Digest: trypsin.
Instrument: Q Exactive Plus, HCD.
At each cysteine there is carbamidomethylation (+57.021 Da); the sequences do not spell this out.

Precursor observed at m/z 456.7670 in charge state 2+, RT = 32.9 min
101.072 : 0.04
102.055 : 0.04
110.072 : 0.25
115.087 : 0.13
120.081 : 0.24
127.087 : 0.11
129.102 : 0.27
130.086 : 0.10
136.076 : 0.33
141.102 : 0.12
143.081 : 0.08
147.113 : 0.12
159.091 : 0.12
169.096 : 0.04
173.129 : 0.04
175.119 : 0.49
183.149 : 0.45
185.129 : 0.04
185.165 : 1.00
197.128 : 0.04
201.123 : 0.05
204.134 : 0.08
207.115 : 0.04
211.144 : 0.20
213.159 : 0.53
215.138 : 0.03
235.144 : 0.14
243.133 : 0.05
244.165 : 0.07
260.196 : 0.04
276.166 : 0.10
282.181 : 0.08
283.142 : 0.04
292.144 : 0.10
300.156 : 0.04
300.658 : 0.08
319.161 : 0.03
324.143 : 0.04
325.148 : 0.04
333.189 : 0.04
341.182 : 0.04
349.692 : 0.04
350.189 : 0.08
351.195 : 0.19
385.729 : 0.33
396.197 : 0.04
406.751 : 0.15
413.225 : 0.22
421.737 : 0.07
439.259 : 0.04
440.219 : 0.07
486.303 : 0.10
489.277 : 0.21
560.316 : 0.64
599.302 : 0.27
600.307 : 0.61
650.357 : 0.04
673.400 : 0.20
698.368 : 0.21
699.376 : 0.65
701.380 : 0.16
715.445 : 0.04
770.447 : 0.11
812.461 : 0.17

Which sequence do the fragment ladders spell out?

The precursor, m/z 456.7670 with charge state 2+, has neutral mass 911.519 Da.

Start at 19.018 (water plus a proton) and follow the y series from the C-terminus:
y1 175.119: +156.101 = R
y3 333.189: +158.070 = perhaps A + S, or G + T (order unknown)
y(n) 489.277: +156.088 = perhaps R, or G + V (order unknown)
y(n) 560.316: +71.039 = A
y(n) 673.400: +113.084 = L/I
y(n) 770.447: +97.047 = P
Delta mass, final y ion to intact peptide (MH+): 142.08 = maybe A + A

From these steps alone: [142.08 Da]PLA[156.088 Da][158.070 Da]R. L stands for leucine or isoleucine, which have the same mass.

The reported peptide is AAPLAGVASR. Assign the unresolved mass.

142.08 Da is AA, whose residues add up to 142.074.
156.088 Da is GV, whose residues add up to 156.090.
158.070 Da is AS, whose residues add up to 158.069.
Whole peptide: calculated 911.519 Da, measured 911.519.

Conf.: confident
Peak assignments: 175.12: y(1); 333.19: y(3); 489.28: y(5); 560.32: y(6); 673.40: y(7); 770.45: y(8); 385.73: y(8)^2; 143.08: b(2); 115.09: a(2); 282.18: int. APL